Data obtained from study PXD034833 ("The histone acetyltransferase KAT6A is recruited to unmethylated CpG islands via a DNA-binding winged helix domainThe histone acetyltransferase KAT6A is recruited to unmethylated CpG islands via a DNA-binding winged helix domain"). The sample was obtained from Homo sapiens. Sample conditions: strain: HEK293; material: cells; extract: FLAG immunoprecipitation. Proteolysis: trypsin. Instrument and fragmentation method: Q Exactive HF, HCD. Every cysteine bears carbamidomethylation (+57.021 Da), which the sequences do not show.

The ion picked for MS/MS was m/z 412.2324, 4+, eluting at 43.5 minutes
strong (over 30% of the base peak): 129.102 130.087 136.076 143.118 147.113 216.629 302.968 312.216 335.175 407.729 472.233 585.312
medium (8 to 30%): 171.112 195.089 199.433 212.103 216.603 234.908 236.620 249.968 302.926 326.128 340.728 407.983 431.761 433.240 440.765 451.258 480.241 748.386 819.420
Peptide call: EKKLGLGTAYIHGMK, probability 0.90
Chemical formula: C74H124N20O20S
Theoretical neutral mass: 1644.9021 Da
Share of listed intensity explained: 60%
Bond coverage: 6 of 14
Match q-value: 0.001
Protein: Dolichol-phosphate mannosyltransferase subunit 1 (DPM1, O60762)
Fragment matches:
- y1-H2O, 129.102
- y1-NH3, 130.087
- immonium Y, 136.076
- internal-LG-CO, 143.118
- y1, 147.113
- internal-LG, 171.112
- internal-HG, 195.089
- y4²⁺, 236.620
- internal-HGM, 326.128
- y3, 335.175
- prec-H2O⁴⁺, 407.729
- prec-NH3⁴⁺, 407.983
- b9-H2O²⁺, 440.765
- y4, 472.233
- y9-H2O²⁺, 480.241
- y5, 585.312
- y6, 748.386
- y7, 819.420